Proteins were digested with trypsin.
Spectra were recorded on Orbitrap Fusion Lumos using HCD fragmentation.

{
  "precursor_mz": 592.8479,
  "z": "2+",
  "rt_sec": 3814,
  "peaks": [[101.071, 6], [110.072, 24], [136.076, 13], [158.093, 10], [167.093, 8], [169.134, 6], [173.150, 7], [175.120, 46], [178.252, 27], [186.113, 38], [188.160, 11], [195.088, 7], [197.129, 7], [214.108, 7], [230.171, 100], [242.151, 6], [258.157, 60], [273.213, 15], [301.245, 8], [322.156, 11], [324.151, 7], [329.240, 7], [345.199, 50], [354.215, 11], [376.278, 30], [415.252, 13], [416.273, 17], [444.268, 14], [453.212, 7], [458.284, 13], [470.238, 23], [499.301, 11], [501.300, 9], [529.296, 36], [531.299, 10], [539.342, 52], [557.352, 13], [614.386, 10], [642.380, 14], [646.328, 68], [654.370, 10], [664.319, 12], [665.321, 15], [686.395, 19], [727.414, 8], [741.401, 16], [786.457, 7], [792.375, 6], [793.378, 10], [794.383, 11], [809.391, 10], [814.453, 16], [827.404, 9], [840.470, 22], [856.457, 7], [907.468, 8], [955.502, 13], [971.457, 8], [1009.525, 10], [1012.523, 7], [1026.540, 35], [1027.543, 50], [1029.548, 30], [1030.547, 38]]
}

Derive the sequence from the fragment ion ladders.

A precursor at m/z 592.8479 with charge 2+ means a neutral mass of 1183.681 Da.

y ions read from the C-terminal end; the starting point is water plus a proton (19.018):
y1 175.120: +156.102 = R
y? 499.301: +324.181 = residues left unassigned
y? 727.414: +228.113 = possibly D + L/I, or E + V, or M + P
y? 856.457: +129.043 = E
From the final y ion to the full peptide (MH+): 328.23 = V with the terminal +229.16

b ions in order from the N-terminus, measured from a proton (1.007):
b1 329.240: +328.233 = V with the terminal +229.16
b2 458.284: +129.044 = E
b3 557.352: +99.068 = V
b4 686.395: +129.043 = E
b5 814.453: +128.058 = Q
Last b ion to whole peptide (MH+, less water): 352.22 = residues left unassigned

Joining the ladders at b 814.453 and y 175.120: 196.12 = possibly P + V

Result: [TMT6plex]-VEVEQ(196.12 Da)R, incomplete where a mass is shown.

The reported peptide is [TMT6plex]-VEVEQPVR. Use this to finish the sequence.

Gap 196.12 -> PV (196.121)
Calculated mass 1183.676 Da; observed 1183.681 Da.

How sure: very high
What each peak is: 175.12 -> y1; 499.30 -> y4; 727.41 -> y6; 856.46 -> y7; 329.24 -> b1; 458.28 -> b2; 557.35 -> b3; 686.40 -> b4; 814.45 -> b5; 158.09 -> y1-NH3; 354.22 -> y3-NH3; 539.34 -> b3-H2O; 301.25 -> a1; 786.46 -> a5; 101.07 -> imm Q; 230.17 -> intact tag